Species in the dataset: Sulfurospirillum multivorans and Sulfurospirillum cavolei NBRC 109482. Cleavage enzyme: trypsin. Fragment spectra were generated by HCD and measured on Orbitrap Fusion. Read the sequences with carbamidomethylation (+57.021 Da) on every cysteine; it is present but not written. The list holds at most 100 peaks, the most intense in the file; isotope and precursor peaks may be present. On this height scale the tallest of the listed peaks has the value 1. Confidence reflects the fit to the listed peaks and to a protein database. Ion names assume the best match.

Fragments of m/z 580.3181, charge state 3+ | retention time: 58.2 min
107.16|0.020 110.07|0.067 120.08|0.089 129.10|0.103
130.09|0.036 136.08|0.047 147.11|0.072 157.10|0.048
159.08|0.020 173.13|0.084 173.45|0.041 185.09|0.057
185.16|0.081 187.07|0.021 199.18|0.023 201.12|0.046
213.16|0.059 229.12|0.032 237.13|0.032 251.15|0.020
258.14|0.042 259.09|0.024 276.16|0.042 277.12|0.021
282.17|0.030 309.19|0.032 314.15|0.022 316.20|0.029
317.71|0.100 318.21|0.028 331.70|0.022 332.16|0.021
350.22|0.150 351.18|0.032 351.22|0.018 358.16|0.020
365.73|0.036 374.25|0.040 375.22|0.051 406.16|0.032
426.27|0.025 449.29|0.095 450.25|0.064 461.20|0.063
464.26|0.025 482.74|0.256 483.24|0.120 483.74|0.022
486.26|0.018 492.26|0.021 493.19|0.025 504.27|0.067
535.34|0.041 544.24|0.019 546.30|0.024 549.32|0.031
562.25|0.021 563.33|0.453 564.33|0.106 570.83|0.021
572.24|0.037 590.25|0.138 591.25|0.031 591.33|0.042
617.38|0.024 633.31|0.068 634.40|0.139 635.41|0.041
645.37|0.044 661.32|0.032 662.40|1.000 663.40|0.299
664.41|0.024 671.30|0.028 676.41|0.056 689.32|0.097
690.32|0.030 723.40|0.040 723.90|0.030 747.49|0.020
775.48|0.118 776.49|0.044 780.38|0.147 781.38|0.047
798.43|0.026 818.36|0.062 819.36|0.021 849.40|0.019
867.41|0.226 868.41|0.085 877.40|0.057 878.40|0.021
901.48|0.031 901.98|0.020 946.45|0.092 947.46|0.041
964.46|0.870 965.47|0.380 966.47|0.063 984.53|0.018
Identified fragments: 147.11 y1 +K, 276.16 y2 +E, 375.22 y3 +V, 504.27 y4 +E, 633.31 y5 +E, 780.38 y6 +F, 867.41 y7 +S, 964.46 y8 +P, 482.74 y8²⁺, 213.16 b2 +VL, 350.22 b3 +H, 449.29 b4 +V, 563.33 b5 +N, 282.17 b5²⁺, 662.40 b6 +V, 331.70 b6²⁺, 775.48 b7 +L, 129.10 y1-H2O, 130.09 y1-NH3, 258.14 y2-H2O, 486.26 y4-H2O, 849.40 y7-H2O, 946.45 y8-H2O, 546.30 b5-NH3, 645.37 b6-NH3, 723.40 b13-H2O²⁺, 185.16 a2, 535.34 a5, 634.40 a6, 747.49 a7, 157.10 internal-PS-CO, 185.09 internal-PS, 201.12 internal-EV-CO, 229.12 internal-EV, 237.13 internal-HV, 251.15 internal-LH, 259.09 internal-EE, 277.12 internal-FE, 314.15 internal-PSF-H2O, 332.16 internal-PSF, 351.18 internal-HVN, 358.16 internal-EEV, 406.16 internal-FEE, 426.27 internal-VNVL, 450.25 internal-HVNV, 461.20 internal-PSFE, 464.26 internal-LHVN, 493.19 internal-SFEE, 590.25 internal-PSFEE, 689.32 internal-PSFEEV, 110.07 immonium H, 120.08 immonium F, 351.22 b3 isotope, 483.24 y8²⁺ isotope, 483.74 y8²⁺ 2nd isotope, 564.33 b5 isotope, 591.25 internal-PSFEE isotope, 635.41 a6 isotope, 663.40 b6 isotope, 664.41 b6 2nd isotope, 690.32 internal-PSFEEV isotope, 723.90 b13-H2O²⁺ isotope, 776.49 b7 isotope, 781.38 y6 isotope, 868.41 y7 isotope, 947.46 y8-H2O isotope, 965.47 y8 isotope, 966.47 y8 2nd isotope
Proposed sequence: VLHVNVLPSFEEVEK [confident, 99%]
Mods: none | Elemental formula: C80H127N19O24 | Explained intensity: 86% | Bond coverage: 13 of 14 | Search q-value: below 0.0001 | From protein: D-glutamate cyclase-like C-terminal domain-containing protein (SMUL_0453, A0AA86AK36) | Precursor neutral mass: 1737.932 Da